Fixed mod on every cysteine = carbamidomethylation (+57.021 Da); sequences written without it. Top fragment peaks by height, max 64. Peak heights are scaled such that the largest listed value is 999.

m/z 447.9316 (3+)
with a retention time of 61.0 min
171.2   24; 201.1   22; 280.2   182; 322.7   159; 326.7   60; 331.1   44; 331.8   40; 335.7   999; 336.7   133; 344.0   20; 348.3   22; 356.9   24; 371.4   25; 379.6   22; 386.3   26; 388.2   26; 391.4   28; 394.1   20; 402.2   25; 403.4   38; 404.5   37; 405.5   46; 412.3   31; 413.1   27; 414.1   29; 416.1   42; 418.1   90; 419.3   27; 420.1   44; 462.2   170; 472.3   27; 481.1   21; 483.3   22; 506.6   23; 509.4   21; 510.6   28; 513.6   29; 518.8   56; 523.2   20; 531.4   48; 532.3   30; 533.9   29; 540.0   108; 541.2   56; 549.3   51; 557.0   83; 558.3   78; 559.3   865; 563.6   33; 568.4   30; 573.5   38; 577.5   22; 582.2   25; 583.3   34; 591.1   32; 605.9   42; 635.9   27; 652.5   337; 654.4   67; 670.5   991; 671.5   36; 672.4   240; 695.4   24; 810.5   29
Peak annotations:
472.3,y4
573.5,y5
670.5,y6
335.7,y6^2
462.2,b4
559.3,b5
280.2,b5^2
672.4,b6
540.0,b10-H2O^2
671.5,y6 13C
Assignment: TCSIPIPTIIVK
Assignment confidence: high
Also possible: n/a
Modified residues: only the fixed ones; Theoretical neutral mass: 1340.7738 Da; Error: -0.6 ppm; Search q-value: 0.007; Precursor neutral mass: 1340.773 Da; Residues the ladder does not order: T1-I4, I9-K12

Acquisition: Species in the dataset: Mus musculus and Rattus norvegicus. Sample details: material: brain membrane fraction; genotype: NRX3 knockout; treatment: affinity purification with anti-NRX3; method: Orbitrap Elite, CID top10. Digest: trypsin. Ions fragmented via CID. Fragments were measured at unit resolution, so match them within 0.5 m/z.